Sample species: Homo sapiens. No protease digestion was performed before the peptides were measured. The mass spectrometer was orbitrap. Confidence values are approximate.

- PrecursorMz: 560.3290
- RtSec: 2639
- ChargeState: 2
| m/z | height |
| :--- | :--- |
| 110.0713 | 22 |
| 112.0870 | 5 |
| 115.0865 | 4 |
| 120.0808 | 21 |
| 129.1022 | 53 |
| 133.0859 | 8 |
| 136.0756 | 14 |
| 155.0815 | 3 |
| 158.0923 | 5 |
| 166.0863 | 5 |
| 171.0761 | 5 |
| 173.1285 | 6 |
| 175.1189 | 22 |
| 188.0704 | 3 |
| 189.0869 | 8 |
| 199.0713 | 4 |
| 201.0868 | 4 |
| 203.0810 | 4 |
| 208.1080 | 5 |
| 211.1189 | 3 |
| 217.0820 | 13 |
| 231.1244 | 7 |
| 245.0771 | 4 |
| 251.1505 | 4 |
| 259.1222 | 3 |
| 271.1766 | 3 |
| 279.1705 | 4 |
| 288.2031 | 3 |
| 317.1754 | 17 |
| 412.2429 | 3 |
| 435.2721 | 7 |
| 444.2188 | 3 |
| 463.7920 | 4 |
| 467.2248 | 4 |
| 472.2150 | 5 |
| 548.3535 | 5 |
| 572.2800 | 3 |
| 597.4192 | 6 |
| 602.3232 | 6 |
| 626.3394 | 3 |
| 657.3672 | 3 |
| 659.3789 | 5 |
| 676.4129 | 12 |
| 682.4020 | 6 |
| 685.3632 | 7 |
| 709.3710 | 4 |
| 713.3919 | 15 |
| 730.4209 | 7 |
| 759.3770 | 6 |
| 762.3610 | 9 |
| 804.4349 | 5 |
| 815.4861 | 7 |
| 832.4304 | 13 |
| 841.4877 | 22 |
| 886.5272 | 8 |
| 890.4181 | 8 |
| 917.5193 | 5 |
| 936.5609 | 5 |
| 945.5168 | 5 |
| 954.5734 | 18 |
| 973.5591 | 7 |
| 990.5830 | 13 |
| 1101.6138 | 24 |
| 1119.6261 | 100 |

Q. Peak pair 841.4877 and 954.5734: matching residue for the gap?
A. It works out to 113.0857, which fits leucine or isoleucine (L/I) (residue mass 113.0841).

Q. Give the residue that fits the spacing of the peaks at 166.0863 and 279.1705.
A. Gap: 113.0842 | Match: leucine or isoleucine (L/I) | Residue mass: 113.0841

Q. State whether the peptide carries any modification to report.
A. No modification to report.

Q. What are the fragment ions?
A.
y(1)+ 166.0863
y(2)+ 279.1705
b(2)+ 245.0771
b(4)+ 472.2150
b(6)+ 713.3919
b(7)+ 841.4877
b(8)+ 954.5734
b(7)-H2O++ 412.2429
b(8)-H2O+ 936.5609
a(2)+ 217.0820
imm. R-NH3 112.0870
imm. F 120.0808

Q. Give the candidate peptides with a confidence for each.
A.
1. DEARIKKLF - confident, 99%
Likely interfering peptide: ESARQLFLR, 2+, precursor 560.32. Ions: y(1)+ 175.1189, y(2)+ 288.2031, y(3)+ 435.2721, b(4)+ 444.2188, y(4)+ 548.3535, b(5)+ 572.2800, y(5)+ 676.4129, b(6)+ 685.3632, b(7)+ 832.4304, b(8)+ 945.5168, y(8)+ 990.5830